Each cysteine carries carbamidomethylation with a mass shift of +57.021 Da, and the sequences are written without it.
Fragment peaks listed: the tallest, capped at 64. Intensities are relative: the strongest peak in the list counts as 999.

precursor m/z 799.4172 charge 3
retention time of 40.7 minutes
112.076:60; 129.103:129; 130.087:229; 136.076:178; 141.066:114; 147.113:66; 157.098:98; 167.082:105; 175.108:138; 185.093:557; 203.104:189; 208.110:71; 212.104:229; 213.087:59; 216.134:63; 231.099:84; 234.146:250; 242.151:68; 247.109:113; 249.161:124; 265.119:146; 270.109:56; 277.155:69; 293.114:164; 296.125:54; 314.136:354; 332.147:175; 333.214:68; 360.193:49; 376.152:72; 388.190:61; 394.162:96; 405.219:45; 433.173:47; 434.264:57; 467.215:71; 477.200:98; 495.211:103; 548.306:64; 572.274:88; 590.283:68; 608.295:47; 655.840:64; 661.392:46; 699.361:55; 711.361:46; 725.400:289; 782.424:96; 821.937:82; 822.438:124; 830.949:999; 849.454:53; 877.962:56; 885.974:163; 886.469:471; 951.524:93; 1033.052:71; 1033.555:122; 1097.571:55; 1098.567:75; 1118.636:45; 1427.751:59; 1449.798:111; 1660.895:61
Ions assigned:
mz,ion
830.95,y(15) 2+
185.09,b(2)-H2O
886.47,y(16)-NH3 2+
314.14,b(3)-H2O
725.40,y(13) 2+
212.10,PN internal
203.10,b(2)
136.08,immonium Y
332.15,b(3)
293.11,EY internal
885.97,y(16)-H2O 2+
265.12,EY-CO internal
175.11,a(2)
822.44,y(15)-NH3 2+
249.16,YL-CO internal
1033.56,y(18) 2+ iso1
1449.80,y(13)
495.21,b(4)
477.20,b(4)-H2O
394.16,TEY internal
782.42,y(14) 2+
951.52,y(17) 2+
231.10,TE internal
821.94,y(15)-H2O 2+
376.15,TEY-H2O internal
467.22,a(4)
1033.05,y(18) 2+
277.16,YL internal
590.28,b(5)-H2O
242.15,LQ internal
1660.90,y(15)
213.09,TE-H2O internal
699.36,PNPAYR internal
1097.57,y(19) 2+
608.30,b(5)
1118.64,y(10)
Match: TTEYLQPNPAYRAKLGM(ox)LNTV
Posterior probability: 0.90
Next best: none in contention
Theoretical neutral mass: 2395.2206 Da; Share of listed intensity explained: 72%; Cleavages seen: 8 of 20; Protein's organism: Homo sapiens; Neutral mass: 2395.230 Da

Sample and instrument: The sample is from Homo sapiens. For these spectra the fragmentation method was HCD.